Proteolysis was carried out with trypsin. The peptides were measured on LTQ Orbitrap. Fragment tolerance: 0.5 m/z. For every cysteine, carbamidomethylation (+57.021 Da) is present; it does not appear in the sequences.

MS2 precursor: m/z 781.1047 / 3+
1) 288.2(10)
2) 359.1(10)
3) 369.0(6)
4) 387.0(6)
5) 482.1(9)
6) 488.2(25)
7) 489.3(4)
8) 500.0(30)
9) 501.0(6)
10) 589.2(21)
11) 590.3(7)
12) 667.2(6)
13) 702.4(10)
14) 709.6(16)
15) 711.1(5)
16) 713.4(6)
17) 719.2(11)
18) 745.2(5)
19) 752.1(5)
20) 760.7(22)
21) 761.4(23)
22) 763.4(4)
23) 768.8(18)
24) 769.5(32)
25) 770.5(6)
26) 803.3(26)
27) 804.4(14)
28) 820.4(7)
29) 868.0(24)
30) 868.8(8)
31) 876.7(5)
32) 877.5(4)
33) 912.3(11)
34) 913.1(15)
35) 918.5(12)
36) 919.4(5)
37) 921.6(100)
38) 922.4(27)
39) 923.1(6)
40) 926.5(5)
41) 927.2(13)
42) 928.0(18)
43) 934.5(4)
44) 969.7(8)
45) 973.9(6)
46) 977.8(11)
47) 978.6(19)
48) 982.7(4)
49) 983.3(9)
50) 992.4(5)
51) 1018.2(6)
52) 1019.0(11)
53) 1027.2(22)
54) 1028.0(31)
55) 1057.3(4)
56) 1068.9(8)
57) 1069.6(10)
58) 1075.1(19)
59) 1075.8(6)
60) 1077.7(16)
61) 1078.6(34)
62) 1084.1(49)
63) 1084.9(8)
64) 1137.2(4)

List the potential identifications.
{"SVTVIPAEVLQGTGSVTLTEALR": "confident, 99%"}

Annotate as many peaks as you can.
921.6,y18++
1084.1,b22++
1078.6,y21++
769.5,b16++ or a8
1028.0,y20++ or b21++
500.0,b5
803.3,y7
488.2,y4
868.0,b18-H2O++
589.2,y5
1075.1,b22-H2O++
804.4,y7 isotope
918.5,b19-H2O++
977.8,y19++
702.4,y6
288.2,y2 or b3
359.1,y3
482.1,b5-H2O
590.3,y5 isotope
820.4,b17++
501.0,b5 isotope
387.0,b4
489.3,y4 isotope

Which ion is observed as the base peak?
The peak at m/z 921.6 is y18++: the last 18 residues (PAEVLQGTGSVTLTEALR), charge 2+.

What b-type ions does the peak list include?
b4, b5, b17 and b22.